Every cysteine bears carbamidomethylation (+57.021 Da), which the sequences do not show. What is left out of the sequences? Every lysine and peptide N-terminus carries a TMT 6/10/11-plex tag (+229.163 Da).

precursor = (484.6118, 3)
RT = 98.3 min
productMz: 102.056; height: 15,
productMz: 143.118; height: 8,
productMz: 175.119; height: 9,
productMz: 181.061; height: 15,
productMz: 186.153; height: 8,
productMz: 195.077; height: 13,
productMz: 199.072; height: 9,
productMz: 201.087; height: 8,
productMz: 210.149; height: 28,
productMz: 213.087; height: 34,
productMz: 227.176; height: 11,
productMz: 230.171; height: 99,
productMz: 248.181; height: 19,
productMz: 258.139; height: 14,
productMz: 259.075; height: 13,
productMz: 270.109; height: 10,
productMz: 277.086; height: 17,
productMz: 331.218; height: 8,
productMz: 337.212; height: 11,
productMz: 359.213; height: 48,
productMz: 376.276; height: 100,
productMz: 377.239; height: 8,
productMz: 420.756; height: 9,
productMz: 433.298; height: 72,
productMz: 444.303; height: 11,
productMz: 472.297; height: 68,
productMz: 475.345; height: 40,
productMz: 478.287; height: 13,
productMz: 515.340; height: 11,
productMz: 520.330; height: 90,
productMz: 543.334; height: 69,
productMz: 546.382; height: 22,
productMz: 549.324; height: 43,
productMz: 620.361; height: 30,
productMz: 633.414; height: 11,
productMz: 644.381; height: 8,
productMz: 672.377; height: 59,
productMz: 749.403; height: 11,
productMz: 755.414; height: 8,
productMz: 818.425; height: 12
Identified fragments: 102.056 (imm E), 201.087 (AE internal), 230.171 (cleaved tag), 259.075 (EM(ox)-H2O internal), 277.086 (EM(ox) internal), 331.218 (a_1+), 359.213 (b_1+), 376.276 (y_1+), 433.298 (y_2+), 444.303 (a_2+), 472.297 (b_2+), 515.340 (a_3+), 520.330 (y_3+), 543.334 (b_3+), 633.414 (y_4+), 644.381 (a_4+), 672.377 (b_4+), 755.414 (b_5-CH4SO+)
Putative IDs:
1. ELAEM(ox)ISGK (prob. 99%)
Theoretical neutral mass: 1450.8107 Da; Intensity explained: 65%; Measured neutral mass: 1450.814 Da; Order taken from the database: none
Apparently also in the isolation window: FTAAESAAVK (3+, m/z 484.95): 475.345 (y_2+), 478.287 (b_2+), 546.382 (y_3+), 549.324 (b_3+), 620.361 (b_4+), 749.403 (b_5+)

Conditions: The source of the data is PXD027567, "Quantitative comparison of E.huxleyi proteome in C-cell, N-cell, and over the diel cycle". Biological source: Emiliania huxleyi. Digest: trypsin. Mass spectrometer: Q Exactive HF. Fragmentation method: HCD.